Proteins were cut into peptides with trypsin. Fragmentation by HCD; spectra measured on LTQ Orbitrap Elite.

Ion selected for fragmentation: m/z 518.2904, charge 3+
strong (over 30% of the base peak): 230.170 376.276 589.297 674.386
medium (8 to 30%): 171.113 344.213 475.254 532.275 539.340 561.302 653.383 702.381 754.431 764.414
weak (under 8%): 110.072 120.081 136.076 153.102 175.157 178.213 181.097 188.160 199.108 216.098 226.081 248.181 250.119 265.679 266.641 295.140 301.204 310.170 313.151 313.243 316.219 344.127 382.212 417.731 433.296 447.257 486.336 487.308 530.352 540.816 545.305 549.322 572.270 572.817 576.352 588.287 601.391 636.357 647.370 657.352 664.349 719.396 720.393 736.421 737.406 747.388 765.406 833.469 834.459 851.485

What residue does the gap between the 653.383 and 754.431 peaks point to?
A gap of 101.048 fits threonine (T), residue mass 101.048.

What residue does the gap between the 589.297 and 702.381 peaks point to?
The spacing of 113.084 matches leucine or isoleucine (L/I), whose residue mass is 113.084.

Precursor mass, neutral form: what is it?
1551.849 Da, obtained as 3 × (m/z − 1.00728).

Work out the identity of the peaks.
136.076 is imm. Y, 171.113 is GI internal, 181.097 is PT-H2O internal, 199.108 is PT internal, 216.098 is TN internal, 230.170 is cleaved tag, 295.140 is PTN-H2O internal, 313.151 is PTN internal, 316.219 is a1, 344.213 is b1, 376.276 is y1, 417.731 is y5-NH3^2, 447.257 is a2, 475.254 is b2, 532.275 is b3, 539.340 is y2, 561.302 is a4, 572.270 is b4-NH3, 589.297 is b4, 636.357 is y3-NH3, 653.383 is y3, 674.386 is a5, 702.381 is b5, 736.421 is y4-H2O, 737.406 is y4-NH3, 754.431 is y4, 833.469 is y5-H2O, 834.459 is y5-NH3, 851.485 is y5

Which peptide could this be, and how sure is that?
[+229.1629]-NMGGIPTNYK[+229.1629]
Estimated probability: 0.99

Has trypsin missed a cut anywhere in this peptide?
None.

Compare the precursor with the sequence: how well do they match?
Calculation gives m/z 518.2901, hence an error of +0.6 ppm.